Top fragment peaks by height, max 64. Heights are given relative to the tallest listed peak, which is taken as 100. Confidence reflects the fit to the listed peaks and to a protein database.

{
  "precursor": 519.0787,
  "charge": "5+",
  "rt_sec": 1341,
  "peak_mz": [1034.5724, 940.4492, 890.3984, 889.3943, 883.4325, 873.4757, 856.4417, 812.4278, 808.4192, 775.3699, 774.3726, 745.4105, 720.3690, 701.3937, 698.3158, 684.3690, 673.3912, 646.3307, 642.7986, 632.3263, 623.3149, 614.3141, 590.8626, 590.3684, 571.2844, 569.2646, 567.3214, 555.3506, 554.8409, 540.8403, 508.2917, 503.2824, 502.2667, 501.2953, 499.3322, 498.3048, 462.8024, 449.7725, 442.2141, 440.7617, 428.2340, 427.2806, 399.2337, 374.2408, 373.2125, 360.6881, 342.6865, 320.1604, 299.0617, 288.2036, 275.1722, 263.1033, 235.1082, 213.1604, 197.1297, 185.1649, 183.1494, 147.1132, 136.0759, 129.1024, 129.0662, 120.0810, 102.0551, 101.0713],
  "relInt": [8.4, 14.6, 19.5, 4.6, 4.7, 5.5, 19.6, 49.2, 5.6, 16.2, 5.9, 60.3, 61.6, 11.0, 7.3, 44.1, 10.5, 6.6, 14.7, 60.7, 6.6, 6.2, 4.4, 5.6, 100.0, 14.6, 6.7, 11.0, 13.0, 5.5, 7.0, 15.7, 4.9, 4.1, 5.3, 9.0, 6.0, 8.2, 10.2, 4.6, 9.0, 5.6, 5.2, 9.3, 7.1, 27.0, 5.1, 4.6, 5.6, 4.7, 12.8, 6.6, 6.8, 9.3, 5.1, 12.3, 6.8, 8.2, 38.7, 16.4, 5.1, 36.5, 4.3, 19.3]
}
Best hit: KSIGLAEKAPIAQFSQKDM[Oxidation]DELR
Confidence: tentative, 45%
Competing matches: KSIGLAEKAPIAQFSQKDM[Oxidation]DEIR - tentative, 45%
The I/L forms fit the peaks equally well.
Neutral mass: 2590.357 Da
Peak annotations (best match):
288.2036	y2
569.2646	y9²⁺
642.7986	y10²⁺
449.7725	b9²⁺
554.8409	b11²⁺
399.2337	y3-H2O
698.3158	y11-NH3²⁺
101.0713	imm. Q
102.0551	imm. E
120.0810	imm. F
Looks chimeric with: RLEGDLQIEEVGAK (3+), giving y1 147.1132, y3 275.1722, y4 374.2408, y5 503.2824, b5 571.2844, y6 632.3263, b6 684.3690, y7 745.4105, b7 812.4278

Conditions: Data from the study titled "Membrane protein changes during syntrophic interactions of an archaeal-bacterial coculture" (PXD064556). The study's record names Nitratidesulfovibrio vulgaris str. Hildenborough and Methanococcus maripaludis S2. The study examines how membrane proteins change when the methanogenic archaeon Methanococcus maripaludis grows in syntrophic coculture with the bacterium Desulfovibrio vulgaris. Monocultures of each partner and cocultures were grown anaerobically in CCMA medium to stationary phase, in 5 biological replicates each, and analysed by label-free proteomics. Sample conditions: treatment: monoculture; material: whole cells; medium: CCMA medium, anaerobic, 37 °C; time: stationary phase. Peptides were generated by digestion with trypsin. Tandem mass spectra were obtained on Orbitrap Exploris 480 by means of HCD fragmentation.